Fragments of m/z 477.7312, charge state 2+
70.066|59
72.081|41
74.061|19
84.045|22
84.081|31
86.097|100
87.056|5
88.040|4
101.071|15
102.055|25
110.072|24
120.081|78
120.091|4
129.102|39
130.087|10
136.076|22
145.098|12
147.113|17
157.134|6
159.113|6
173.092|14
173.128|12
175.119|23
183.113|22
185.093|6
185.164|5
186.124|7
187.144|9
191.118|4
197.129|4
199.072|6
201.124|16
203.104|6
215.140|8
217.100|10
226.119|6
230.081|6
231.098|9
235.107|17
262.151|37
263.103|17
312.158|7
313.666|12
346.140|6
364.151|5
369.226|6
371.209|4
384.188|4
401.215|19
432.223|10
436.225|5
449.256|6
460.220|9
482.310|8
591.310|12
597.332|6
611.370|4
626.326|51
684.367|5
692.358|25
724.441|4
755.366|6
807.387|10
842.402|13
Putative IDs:
#1 FDTLTDSR (98%)
Formula: C40H63N11O16
Matched intensity: 35%
Protein match: Guanylate cyclase soluble subunit beta-1 (GUCY1B1, Q02153)
Position in protein: 457-464
Precursor neutral mass: 953.448 Da
Order not shown by the fragments: L4-D6
Peak labels:
mz,ion
175.119,y1
262.151,y2
591.310,y5
692.358,y6
807.387,y7
263.103,b2
364.151,b3
460.220,y4-18
346.140,b3-18
235.107,a2
74.061,T immonium
86.097,L/I immonium
88.040,D immonium
120.081,F immonium

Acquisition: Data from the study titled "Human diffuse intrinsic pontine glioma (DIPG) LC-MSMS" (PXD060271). The biological source of the sample is Homo sapiens. The study examines how H3.3K27M oncohistones drive CREB5/ID1 expression to sustain stem-like states in diffuse intrinsic pontine glioma (DIPG) cells, and how CREB5 works with the chromatin remodeler BRG1. This dataset is an anti-Flag immunoprecipitation mass spectrometry experiment in DIPG cells, comparing a Flag-tagged bait with an empty vector control. Conditions of this sample: material: cells; extract: anti-Flag immunoprecipitation. Protein digestion was performed with trypsin. Instrument: Q Exactive HF, HCD.